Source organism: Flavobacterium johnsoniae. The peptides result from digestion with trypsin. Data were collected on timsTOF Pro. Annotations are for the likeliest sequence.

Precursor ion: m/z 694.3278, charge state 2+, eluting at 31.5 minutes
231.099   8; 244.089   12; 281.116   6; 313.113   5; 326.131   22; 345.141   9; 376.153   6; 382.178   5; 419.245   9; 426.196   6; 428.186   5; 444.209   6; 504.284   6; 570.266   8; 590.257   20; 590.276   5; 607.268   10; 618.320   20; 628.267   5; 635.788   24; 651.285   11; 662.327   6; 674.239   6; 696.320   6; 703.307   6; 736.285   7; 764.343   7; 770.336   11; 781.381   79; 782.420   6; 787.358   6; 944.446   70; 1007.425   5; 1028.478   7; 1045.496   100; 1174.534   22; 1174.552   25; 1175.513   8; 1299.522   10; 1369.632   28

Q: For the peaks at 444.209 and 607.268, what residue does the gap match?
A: Gap of 163.059 observed, consistent with residue mass 163.063 for tyrosine (Y).

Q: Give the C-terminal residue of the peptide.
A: Arginine, i.e. R.

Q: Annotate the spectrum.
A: {"y5": 618.320, "y6 +Y": 781.381, "y7 +Y": 944.446, "y8 +T": 1045.496, "y9 +E": 1174.534, "b4": 444.209, "b5 +Y": 607.268, "b6 +Y": 770.336, "y8-NH3": 1028.478, "y10-H2O²⁺": 635.788, "b3-NH3": 326.131, "b4-H2O": 426.196, "internal-ET": 231.099, "internal-NET": 345.141}

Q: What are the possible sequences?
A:
  VNETYYNSIER (99%)

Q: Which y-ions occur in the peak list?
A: y5, y6, y7, y8 and y9.

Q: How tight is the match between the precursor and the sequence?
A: Compared with the calculated m/z (694.3281), the error amounts to -0.4 ppm.

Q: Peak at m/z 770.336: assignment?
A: m/z 770.336 is labelled b6, which refers to the first 6 residues (VNETYY), charge 1+.

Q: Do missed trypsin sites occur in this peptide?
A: No.